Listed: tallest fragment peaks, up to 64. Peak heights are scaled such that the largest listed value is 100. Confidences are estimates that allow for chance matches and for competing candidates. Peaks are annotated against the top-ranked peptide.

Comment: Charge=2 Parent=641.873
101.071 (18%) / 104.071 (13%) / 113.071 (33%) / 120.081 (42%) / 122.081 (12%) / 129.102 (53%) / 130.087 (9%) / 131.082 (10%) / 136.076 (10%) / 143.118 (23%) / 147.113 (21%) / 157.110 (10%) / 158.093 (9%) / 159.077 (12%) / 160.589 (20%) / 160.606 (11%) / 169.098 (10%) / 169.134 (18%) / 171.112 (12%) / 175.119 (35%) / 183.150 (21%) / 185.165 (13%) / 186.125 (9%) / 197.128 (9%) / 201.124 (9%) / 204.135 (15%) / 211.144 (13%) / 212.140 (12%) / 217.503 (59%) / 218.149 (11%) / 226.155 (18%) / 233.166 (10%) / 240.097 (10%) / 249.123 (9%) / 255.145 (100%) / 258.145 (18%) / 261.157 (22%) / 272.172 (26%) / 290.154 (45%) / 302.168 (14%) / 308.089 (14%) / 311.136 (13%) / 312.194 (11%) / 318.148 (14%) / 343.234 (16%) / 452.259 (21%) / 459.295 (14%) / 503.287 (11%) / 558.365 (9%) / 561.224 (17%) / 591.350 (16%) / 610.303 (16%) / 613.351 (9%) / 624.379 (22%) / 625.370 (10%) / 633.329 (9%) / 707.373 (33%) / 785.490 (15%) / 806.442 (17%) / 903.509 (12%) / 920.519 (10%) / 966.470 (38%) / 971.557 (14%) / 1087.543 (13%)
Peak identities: 147.113 [y1+ +K]; 218.149 [y2+ +A]; 459.295 [y4+ +LQ]; 558.365 [y5+ +V]; 785.490 [y7+ +NL]; 971.557 [y8+ +E(+57.02)]; 591.350 [y10++ +PL]; 312.194 [b3+ +TPL]; 129.102 [y1-H2O+]; 130.087 [y1-NH3+]; 201.124 [y2-NH3+]; 707.373 [b6-H2O+]; 806.442 [b7-H2O+]; 920.519 [b8-NH3+]; 171.112 [a2+]; 101.071 [imm. Q]
Top hit: TPLE(+57.02)NLVLQAK, probability 90%
Mods: carbamidomethylation on E4
Molecular formula: C57H99N15O18
Cleavages seen: 7 of 10
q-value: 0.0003
Taxon: Homo sapiens
Precursor neutral mass: 1281.731 Da

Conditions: The origin of the sample is Homo sapiens. Sample conditions: material: CD4+ T helper cells (TH0 culture); treatment: UV crosslinking; extract: oligo-dT RNA interactome capture eluate, RNase treated. Enzyme used for proteolysis: trypsin. Run on Q Exactive HF, fragmented with HCD.